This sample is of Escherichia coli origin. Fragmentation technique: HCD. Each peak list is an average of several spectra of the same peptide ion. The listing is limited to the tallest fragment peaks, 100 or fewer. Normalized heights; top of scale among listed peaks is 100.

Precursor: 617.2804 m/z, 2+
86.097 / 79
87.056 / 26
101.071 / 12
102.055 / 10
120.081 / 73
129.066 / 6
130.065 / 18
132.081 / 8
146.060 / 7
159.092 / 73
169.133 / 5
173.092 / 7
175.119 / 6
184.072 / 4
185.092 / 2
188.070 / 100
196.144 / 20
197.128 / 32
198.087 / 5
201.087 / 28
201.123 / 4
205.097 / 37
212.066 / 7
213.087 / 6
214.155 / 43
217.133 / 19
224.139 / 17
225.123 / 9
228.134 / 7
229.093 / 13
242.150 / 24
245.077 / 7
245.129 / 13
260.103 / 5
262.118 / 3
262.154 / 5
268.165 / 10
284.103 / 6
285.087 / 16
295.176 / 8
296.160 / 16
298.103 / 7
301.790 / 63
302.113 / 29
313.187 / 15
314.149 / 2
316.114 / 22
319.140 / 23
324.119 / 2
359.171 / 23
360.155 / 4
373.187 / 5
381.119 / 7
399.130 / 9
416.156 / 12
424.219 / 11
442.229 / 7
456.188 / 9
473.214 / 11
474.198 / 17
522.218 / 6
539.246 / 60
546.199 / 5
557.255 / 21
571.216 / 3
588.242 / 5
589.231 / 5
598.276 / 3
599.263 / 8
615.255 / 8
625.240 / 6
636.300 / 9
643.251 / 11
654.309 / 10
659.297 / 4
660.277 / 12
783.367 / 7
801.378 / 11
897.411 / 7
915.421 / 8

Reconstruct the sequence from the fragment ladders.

Since the precursor at m/z 617.2804 has charge 2+, its neutral mass is 1232.546 Da.

b ladder, read from the N-terminal end, beginning with a proton (1.007):
b2 242.150: +241.143 = a gap that fits L/I + Q (order open)
b3 313.187: +71.037 = A
b4 442.229: +129.042 = E
b5 557.255: +115.026 = D
b6 654.309: +97.054 = P
b7 801.378: +147.069 = F
b8 915.421: +114.043 = N
Delta mass, final b ion to full peptide (MH+ minus water): 300.12 = a gap that fits H + Y, or N + W (order open)

Putting the steps together: (241.143 Da)AEDPFN(300.12 Da). This is not a full sequence.

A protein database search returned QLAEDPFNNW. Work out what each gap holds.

241.143 = QL (calculated 241.143)
300.12 = NW (calculated 300.122)
The peptide's calculated mass is 1232.546 Da.

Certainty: very strong
Peak annotations: 86.097 is Imm-L/I; 87.056 is Imm-N; 101.071 is a1; 102.055 is Imm-E; 120.081 is Imm-F; 159.092 is Imm-W; 173.092 is int AE-CO; 185.092 is int DP-CO; 201.087 is int AE; 205.097 is y1; 213.087 is int DP; 214.155 is a2; 217.133 is int PF-CO; 224.139 is b2-H2O; 225.123 is b2-NH3; 229.093 is int NN; 242.150 is b2; 245.077 is int ED; 245.129 is int PF; 262.118 is int FN; 295.176 is b3-H2O; 296.160 is b3-NH3; 298.103 is int AED-H2O; 302.113 is y2-NH3; 313.187 is b3; 316.114 is int AED; 319.140 is y2; 359.171 is int PFN; 360.155 is int DPF; 416.156 is y3-NH3; 424.219 is b4-H2O; 442.229 is b4; 473.214 is int PFNN; 474.198 is int DPFN; 539.246 is b5-H2O; 557.255 is b5; 636.300 is b6-H2O; 654.309 is b6; 660.277 is y5-NH3; 783.367 is b7-H2O; 801.378 is b7; 897.411 is b8-H2O; 915.421 is b8